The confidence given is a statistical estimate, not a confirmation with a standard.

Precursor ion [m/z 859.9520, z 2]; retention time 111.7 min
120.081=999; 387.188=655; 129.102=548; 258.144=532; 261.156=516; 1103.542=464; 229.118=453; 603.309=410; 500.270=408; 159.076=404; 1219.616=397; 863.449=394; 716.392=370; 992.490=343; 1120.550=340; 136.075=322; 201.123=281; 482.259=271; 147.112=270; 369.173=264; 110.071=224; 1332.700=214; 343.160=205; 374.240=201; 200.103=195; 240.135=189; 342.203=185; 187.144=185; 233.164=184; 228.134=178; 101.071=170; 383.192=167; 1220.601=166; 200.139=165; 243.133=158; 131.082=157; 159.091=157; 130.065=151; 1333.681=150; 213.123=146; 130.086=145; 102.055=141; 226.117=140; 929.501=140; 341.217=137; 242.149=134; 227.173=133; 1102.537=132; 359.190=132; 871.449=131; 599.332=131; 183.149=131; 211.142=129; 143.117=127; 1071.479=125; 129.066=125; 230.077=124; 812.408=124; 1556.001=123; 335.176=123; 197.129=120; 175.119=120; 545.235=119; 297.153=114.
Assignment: SAVELVQEFLNDLNK (secure, 99%)
Modifications: none
Chemical formula: C76H123N19O26
Monoisotopic mass: 1717.8887 Da
Precursor mass error: +0.5 ppm
Share of listed intensity explained: 72%
Cleavages seen: 12 of 14
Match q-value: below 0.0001
Measured neutral mass: 1717.889 Da
Residues whose order the peaks leave open: S1-A2, N11-D12
Identified fragments:
y1 147.112
y2 261.156
y3 374.240
y5 603.309
y6 716.392
y7 863.449
y8 992.490
y9 1120.550
y10 1219.616
y11 1332.700
b2 159.076
b3 258.144
b4 387.188
b5 500.270
b6 599.332
y1-H2O 129.102
y1-NH3 130.086
y9-H2O 1102.537
y9-NH3 1103.542
b3-H2O 240.135
b4-H2O 369.173
b5-H2O 482.259
a2 131.082
a4 359.190
int(VQ-CO) 200.139
int(VE-CO) 201.123
int(VQ) 228.134
int(VE) 229.118
int(ND) 230.077
int(EL) 243.133
int(LVQ) 341.217
int(VEL) 342.203
int(LND) 343.160
imm Q 101.071
imm E 102.055
imm F 120.081

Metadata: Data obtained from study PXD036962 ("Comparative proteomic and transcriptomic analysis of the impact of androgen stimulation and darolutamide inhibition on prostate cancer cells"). The sample originates from Homo sapiens. Conditions of this sample: strain: VCaP; material: prostate cancer cell line. enzyme=trypsin. Acquisition: HCD on Q Exactive Plus.